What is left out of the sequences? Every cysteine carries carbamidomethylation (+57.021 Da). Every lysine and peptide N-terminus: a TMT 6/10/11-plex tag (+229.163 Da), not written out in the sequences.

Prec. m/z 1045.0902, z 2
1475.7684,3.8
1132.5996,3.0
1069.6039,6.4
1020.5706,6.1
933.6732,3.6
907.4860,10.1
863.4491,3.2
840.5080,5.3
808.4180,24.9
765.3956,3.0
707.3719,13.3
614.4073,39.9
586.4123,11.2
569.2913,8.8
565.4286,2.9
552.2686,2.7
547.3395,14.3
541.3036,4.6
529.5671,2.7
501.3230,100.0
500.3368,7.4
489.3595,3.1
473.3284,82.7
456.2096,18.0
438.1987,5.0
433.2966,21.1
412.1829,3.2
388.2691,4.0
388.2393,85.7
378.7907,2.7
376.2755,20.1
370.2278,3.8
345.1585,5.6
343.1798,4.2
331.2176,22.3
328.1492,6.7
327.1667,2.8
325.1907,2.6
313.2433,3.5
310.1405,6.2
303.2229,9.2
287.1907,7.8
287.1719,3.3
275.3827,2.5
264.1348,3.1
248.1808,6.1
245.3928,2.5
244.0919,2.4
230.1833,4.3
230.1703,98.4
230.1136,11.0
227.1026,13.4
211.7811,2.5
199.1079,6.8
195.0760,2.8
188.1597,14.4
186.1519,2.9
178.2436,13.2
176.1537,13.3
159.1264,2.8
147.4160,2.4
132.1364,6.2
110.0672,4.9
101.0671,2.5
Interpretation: TGIIPETQIVTCNGK (prob. 0.99)
Mods: only the fixed ones; Chemical formula: C85[13C]8H159N21[15N]2O28S; Precursor error: +0.2 ppm; Backbone bonds with an ion: 12 of 14; Source protein: Ubiquitin D (UBD, O15205); Position in protein: 123-137; Species: Homo sapiens; Order not shown by the fragments: P5-E6, T7-Q8
Marked peaks: 199.1079: int. PE-CO | 227.1026: int. PE | 230.1136: int. TQ | 230.1703: tag ion | 303.2229: a_1+ | 310.1405: int. PET-H2O | 328.1492: int. PET | 331.2176: b_1+ | 370.2278: b_2-H2O+ | 376.2755: y_1+ | 388.2393: b_2+ | 433.2966: y_2+ | 456.2096: int. PETQ | 473.3284: a_3+ | 501.3230: b_3+ | 547.3395: y_3+ | 569.2913: int. PETQI | 586.4123: a_4+ | 614.4073: b_4+ | 707.3719: y_4+ | 808.4180: y_5+ | 840.5080: b_6+ | 907.4860: y_6+ | 1020.5706: y_7+ | 1069.6039: b_8+ | 1475.7684: y_11+

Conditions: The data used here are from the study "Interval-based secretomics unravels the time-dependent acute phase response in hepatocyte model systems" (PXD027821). Derived from Homo sapiens. Experimental condition: material: secretome (cell culture supernatant). The proteins underwent trypsin digestion. The instrument used was Q Exactive.